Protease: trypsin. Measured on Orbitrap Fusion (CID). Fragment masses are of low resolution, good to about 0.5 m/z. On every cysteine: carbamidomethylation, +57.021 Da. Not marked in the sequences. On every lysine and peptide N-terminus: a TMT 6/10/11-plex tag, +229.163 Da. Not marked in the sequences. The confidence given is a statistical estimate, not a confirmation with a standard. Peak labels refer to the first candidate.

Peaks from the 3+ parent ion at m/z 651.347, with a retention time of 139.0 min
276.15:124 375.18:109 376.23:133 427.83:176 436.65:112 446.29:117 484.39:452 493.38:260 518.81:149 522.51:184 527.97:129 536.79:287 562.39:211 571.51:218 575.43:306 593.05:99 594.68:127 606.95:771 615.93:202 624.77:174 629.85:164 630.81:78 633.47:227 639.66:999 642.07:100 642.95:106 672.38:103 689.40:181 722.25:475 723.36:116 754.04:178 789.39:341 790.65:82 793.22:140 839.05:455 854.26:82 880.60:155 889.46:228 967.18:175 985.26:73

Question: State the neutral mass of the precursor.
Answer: 1951.019 Da, which is the difference m/z − 1.00728 multiplied by 3.

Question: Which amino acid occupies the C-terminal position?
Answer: R, arginine.

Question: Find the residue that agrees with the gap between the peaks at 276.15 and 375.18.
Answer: Observed difference: 99.03. Matching residue: valine (V). Residue mass: 99.07.

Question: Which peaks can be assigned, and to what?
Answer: {"b10-H2O++": 606.95, "y6": 722.25, "b14++": 839.05, "y9++": 484.39, "b13++": 789.39, "y5": 575.43, "b8++": 536.79, "b15++": 889.46, "b10++": 615.93, "b11++": 689.40, "y9": 967.18, "b15-H2O++ or y8": 880.60, "y7": 793.22, "b8-H2O++": 527.97, "y2": 276.15, "y4": 446.29, "y6 isotope": 723.36, "y3": 375.18, "b6-H2O": 854.26, "b7": 985.26}

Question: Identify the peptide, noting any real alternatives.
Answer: QADVQTLSSAFEAVTR
Confidence in the match: secure

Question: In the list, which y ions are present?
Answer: y2, y3, y4, y5, y6, y7 and y9.

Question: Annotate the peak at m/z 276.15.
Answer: At m/z 276.15: y2, corresponding to the last 2 residues (TR), charge 1+.

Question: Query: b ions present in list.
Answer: b7, b8, b10, b11, b13, b14 and b15.